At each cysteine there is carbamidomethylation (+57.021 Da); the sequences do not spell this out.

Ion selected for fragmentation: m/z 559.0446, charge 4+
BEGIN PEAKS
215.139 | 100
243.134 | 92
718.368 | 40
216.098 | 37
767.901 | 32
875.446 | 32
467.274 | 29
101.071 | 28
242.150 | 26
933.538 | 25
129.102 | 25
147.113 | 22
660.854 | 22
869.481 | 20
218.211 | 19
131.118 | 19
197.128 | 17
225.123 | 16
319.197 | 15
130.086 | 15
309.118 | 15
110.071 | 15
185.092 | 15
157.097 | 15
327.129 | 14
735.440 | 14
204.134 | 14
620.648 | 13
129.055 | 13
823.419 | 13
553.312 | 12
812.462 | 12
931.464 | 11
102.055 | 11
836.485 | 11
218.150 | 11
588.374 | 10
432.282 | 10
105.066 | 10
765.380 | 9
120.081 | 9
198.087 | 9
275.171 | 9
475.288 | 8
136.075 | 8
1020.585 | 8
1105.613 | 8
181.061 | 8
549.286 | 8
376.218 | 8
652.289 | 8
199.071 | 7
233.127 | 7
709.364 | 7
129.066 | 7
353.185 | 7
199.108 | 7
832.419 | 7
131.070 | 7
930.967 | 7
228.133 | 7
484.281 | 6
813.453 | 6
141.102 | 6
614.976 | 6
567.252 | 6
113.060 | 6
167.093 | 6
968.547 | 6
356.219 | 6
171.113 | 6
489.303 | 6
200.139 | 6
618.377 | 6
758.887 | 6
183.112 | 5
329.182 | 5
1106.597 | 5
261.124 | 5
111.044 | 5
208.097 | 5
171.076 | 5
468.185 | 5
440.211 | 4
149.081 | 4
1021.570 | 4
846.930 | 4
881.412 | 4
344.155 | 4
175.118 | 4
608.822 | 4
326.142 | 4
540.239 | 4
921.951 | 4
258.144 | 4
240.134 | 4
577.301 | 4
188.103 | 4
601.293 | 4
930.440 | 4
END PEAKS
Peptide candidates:
* LEIQSQVDSQHVGHSVLTAKG (high)
Modifications: none
Monoisotopic mass: 2232.1499 Da
Backbone bonds with an ion: 15 of 20
From protein: Apolipoprotein B-100 (APOB, P04114)
Location: 2986-3006
Species: Homo sapiens
Order not shown by the fragments: L1-E2, S5-Q6, S9-Q10, H14-S15, K20-G21
Explained peaks: 204.134 is y2, 275.171 is y3, 376.218 is y4, 489.303 is y5, 588.374 is y6, 812.462 is y8, 869.481 is y9, 968.547 is y10, 1105.613 is y11, 553.312 is y11^2, 660.854 is y13^2, 718.368 is y14^2, 767.901 is y15^2, 875.446 is y17^2, 243.134 is b2, 356.219 is b3, 484.281 is b4, 258.144 is y3-NH3, 608.822 is y12-NH3^2, 709.364 is y14-H2O^2, 823.419 is y16-NH3^2, 930.967 is y18-NH3^2, 225.123 is b2-H2O, 215.139 is a2, 129.102 is internal VG-CO, 157.097 is internal VG, 188.103 is internal QS-CO, 198.087 is internal QS-H2O, 200.139 is internal AK, 216.098 is internal QS, 228.133 is internal QV, 242.150 is internal IQ, 329.182 is internal IQS, 344.155 is internal QSQ, 468.185 is internal DSQH, 101.071 is Imm-Q, 102.055 is Imm-E, 110.071 is Imm-H, 931.464 is y18-NH3^2 isotope

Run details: Biological source: Homo sapiens. The sample: material: high density lipoprotein (HDL) particles; clinical group: chronic heart failure, NYHA class IIIb; fraction: SCX salt step 50 mM; method: 2D SCX/RP LC-MS/MS, Q Exactive. Fragmentation type: HCD.